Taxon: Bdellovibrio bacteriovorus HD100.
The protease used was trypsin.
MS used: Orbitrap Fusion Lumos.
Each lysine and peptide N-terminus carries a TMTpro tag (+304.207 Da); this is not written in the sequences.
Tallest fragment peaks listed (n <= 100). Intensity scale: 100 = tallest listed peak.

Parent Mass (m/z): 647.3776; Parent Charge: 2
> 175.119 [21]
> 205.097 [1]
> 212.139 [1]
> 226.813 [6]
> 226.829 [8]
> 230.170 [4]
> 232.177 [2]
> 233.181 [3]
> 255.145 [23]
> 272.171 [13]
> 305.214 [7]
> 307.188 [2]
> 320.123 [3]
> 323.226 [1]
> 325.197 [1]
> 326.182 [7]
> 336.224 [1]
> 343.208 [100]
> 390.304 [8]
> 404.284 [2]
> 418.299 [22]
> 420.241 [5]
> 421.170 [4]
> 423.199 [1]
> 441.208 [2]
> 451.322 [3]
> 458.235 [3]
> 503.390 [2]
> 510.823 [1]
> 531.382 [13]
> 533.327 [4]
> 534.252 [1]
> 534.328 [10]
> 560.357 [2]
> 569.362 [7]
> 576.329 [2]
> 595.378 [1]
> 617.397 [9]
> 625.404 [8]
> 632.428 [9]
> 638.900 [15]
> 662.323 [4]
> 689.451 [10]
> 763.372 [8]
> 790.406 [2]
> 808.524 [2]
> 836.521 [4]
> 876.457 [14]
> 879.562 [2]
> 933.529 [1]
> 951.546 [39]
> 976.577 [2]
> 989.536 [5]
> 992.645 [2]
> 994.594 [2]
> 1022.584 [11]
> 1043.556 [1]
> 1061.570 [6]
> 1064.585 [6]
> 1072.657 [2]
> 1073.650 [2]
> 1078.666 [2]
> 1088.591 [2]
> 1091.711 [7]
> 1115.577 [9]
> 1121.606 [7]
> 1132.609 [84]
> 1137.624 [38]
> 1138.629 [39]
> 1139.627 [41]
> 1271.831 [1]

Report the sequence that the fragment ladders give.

Since the precursor at m/z 647.3776 has charge 2+, its neutral mass is 1292.741 Da.

We read the y series from the C-terminus, starting from water plus a proton (19.018):
y1 175.119: +156.101 = R
y2 272.171: +97.052 = P
y3 343.208: +71.037 = A
y4 458.235: +115.027 = D
y6 662.323: +204.088 = a gap that fits F + G (order open)
y7 763.372: +101.049 = T
y8 876.457: +113.085 = L/I
Last y ion to whole peptide (MH+): 417.29 = L/I with the terminal +304.21

We read the b series from the N-terminus, starting from a proton (1.007):
b1 418.299: +417.292 = L/I with the terminal +304.21
b2 531.382: +113.083 = L/I
b3 632.428: +101.046 = T
b4 689.451: +57.023 = G
b5 836.521: +147.070 = F
b6 951.546: +115.025 = D
b7 1022.584: +71.038 = A
From the last b ion to the whole peptide (MH+, less water): 253.15 = a gap that fits P + R (order open)

LLTGFDAPR is the matched peptide, and its calculated mass is 1292.741 Da. The ladders do not distinguish L from I.

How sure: confident, 99%
Assigned peaks:
m/z 343.208: y3
m/z 951.546: b6
m/z 255.145: y2-NH3
m/z 418.299: b1
m/z 175.119: y1
m/z 876.457: y8
m/z 531.382: b2
m/z 272.171: y2
m/z 1022.584: b7
m/z 689.451: b4
m/z 632.428: b3
m/z 390.304: a1
m/z 763.372: y7
m/z 326.182: y3-NH3
m/z 305.214: cleaved tag
m/z 662.323: y6
m/z 421.170: TGFD internal
m/z 836.521: b5
m/z 458.235: y4
m/z 320.123: GFD internal
m/z 441.208: y4-NH3
m/z 503.390: a2
m/z 808.524: a5
m/z 994.594: a7
m/z 205.097: GF internal
m/z 933.529: b6-H2O
m/z 325.197: y3-H2O